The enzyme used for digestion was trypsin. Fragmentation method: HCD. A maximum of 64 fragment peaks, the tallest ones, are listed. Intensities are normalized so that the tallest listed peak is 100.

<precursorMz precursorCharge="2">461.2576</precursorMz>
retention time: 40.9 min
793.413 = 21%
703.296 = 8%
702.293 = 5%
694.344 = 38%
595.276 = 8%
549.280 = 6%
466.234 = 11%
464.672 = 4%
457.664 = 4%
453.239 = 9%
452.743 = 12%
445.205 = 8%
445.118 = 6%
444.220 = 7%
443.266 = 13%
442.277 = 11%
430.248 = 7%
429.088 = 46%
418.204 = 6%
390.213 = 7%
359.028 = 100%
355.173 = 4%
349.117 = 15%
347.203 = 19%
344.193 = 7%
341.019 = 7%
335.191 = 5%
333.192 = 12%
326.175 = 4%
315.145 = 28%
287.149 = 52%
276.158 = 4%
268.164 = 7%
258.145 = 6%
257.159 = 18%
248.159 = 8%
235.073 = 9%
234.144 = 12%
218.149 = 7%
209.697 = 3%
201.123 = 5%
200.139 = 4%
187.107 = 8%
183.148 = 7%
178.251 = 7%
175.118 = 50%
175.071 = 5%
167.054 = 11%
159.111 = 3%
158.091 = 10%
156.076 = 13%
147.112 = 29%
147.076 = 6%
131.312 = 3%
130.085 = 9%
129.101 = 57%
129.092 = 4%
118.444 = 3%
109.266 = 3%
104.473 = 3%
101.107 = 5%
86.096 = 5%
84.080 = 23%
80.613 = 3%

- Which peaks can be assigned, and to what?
  y_1 147.112 | y_2 248.159 | y_3 335.191 | y_4 466.234 | y_5 595.276 | y_6 694.344 | y_7 793.413 | y_1-H2O 129.101 | y_1-NH3 130.085 | a_1 101.107 | p-NH3++ 452.743 | immonium K-NH3 84.080

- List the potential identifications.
  KVVEMSTK
Match probability: 0.99

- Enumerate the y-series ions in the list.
  y1, y2, y3, y4, y5, y6 and y7.

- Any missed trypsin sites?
  1, namely after K1.